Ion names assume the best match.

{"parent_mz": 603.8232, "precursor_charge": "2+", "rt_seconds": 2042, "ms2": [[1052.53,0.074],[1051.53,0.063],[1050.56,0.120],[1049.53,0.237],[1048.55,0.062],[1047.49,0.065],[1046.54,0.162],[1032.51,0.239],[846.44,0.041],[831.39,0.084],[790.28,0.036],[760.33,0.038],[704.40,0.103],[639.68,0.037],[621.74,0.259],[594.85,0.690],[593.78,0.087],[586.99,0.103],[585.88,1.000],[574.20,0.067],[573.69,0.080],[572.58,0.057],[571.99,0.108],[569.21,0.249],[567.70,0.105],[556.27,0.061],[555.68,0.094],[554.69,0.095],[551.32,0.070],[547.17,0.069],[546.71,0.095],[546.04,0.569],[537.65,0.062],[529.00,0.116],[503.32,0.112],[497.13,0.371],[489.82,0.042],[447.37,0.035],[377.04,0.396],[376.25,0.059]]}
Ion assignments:
mz,ion
503.32,y5
760.33,y8
831.39,y9
376.25,b1
447.37,b2
704.40,b5
846.44,b7
1032.51,b9
594.85,precursor-H2O++
Call: [+304.2071]-AAGAEAAADR - very strong
Modified residues: a TMTpro tag on the N-terminus; Calculated mass: 1205.6325 Da; Precursor mass error: -0.5 ppm; Share of listed intensity explained: 22%; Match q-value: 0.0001; From protein: ATP-binding protein (KY5_5832, A0A291QGC5); Taxon: Streptomyces formicae; Measured neutral mass: 1205.632 Da; Order taken from the database: G3-E5, A8-D9

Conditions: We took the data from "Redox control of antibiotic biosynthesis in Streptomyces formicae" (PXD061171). Sample organism: Streptomyces formicae. Conditions of this sample: material: whole-cell biomass; medium: SFM agar; time: 5 days growth. Peptides were generated by digestion with trypsin. MS2 spectra: CID, acquired on Orbitrap Eclipse. Fragment tolerance: 0.5 m/z.